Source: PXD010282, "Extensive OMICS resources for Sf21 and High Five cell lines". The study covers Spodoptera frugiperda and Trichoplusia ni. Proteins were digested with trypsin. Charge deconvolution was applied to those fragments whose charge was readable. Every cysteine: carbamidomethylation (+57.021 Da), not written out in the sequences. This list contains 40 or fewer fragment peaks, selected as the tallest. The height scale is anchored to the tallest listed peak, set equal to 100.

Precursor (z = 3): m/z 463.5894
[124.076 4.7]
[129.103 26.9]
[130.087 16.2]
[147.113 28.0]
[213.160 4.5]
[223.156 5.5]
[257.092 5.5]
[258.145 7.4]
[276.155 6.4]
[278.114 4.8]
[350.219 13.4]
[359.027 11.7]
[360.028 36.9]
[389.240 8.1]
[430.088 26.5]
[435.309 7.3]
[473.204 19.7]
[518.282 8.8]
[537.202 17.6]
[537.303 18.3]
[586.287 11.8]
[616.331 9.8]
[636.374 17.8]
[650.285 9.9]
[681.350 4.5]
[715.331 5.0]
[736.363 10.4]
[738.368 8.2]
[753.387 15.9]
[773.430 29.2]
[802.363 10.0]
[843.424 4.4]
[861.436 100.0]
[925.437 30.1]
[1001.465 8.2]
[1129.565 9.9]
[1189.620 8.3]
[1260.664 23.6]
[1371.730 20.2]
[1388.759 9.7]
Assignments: 129.103 = y1-H2O, 130.087 = y1-NH3, 147.113 = y1, 350.219 = internal LHV, 537.303 = y4, 616.331 = b6, 636.374 = y5, 736.363 = b7-NH3, 753.387 = b7, 773.430 = y6, 1129.565 = b10, 1189.620 = y10, 1260.664 = y11, 1388.759 = parent
Peptide matches:
1) KADSTLHVYNIK	99%
Modifications: none | Formula: C62H101N17O19 | Mass error: +0.3 ppm | Bonds covered: 7 of 11 | Order not shown by the fragments: D3-L6, Y9-N10